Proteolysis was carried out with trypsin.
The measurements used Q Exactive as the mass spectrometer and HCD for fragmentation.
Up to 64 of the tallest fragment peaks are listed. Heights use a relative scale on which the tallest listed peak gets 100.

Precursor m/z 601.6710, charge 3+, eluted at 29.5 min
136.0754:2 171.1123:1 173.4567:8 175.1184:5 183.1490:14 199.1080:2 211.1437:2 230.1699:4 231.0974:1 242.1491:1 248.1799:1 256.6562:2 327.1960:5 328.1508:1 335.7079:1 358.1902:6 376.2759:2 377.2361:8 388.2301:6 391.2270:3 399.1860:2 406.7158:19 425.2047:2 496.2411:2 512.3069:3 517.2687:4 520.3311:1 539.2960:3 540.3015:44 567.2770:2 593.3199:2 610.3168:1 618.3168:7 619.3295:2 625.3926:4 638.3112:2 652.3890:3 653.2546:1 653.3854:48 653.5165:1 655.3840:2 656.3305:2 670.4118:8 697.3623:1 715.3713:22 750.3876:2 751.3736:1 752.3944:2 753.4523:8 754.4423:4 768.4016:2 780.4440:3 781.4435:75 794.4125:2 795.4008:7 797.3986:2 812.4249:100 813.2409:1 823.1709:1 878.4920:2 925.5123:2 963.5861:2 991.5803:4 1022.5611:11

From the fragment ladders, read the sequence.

Precursor: m/z 601.6710; charge: 3+; neutral mass: 1801.991 Da.

Series: y; read from: C-terminus; start: water plus a proton (19.018):
y1 175.1184: +156.1006 = R
y(n) 388.2301: +213.1117 = a gap that may be G + R, or N + V (this step gives no order)
y(n) 517.2687: +129.0386 = E
y(n) 618.3168: +101.0481 = T
y(n) 715.3713: +97.0545 = P
y(n) 812.4249: +97.0536 = P
y(n) 925.5123: +113.0874 = L/I
y(n) 1022.5611: +97.0488 = P
Difference between MH+ and the last y ion: 780.44 = residues not identified by this step

From the N-terminus, the b series, with one proton (1.007) as its origin:
b1 377.2361: +376.2288 = F with the terminal +229.16
b2 540.3015: +163.0654 = Y
b3 653.3854: +113.0839 = L/I
b4 781.4435: +128.0581 = Q
b5 878.4920: +97.0485 = P
b6 991.5803: +113.0883 = L/I

Putting the steps together: [TMT6plex]-FYLQPLPPTE[213.1117]R. This is not a full sequence. L = Leu or Ile.

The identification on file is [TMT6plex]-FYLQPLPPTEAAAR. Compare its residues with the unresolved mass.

213.1117 Da is AAA, whose residues add up to 213.111.
Total: 1801.993 Da calculated, 1801.991 Da from the precursor.

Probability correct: 99%
Labelled peaks:
136.0754  Imm-Y
171.1123  int PT-CO
175.1184  y1
183.1490  int PL-CO
199.1080  int PT
211.1437  int PL
230.1699  intact tag
231.0974  int TE
242.1491  int LQ
328.1508  int PTE
358.1902  y7++
377.2361  b1
388.2301  y4
399.1860  int PTEA
406.7158  y8++
425.2047  int PPTE
496.2411  int PPTEA
512.3069  a2
517.2687  y5
540.3015  b2
567.2770  int PPTEAA
618.3168  y6
625.3926  a3
653.3854  b3
697.3623  y7-H2O
715.3713  y7
753.4523  a4
781.4435  b4
794.4125  y8-H2O
795.4008  y8-NH3
812.4249  y8
878.4920  b5
925.5123  y9
963.5861  a6
991.5803  b6
1022.5611  y10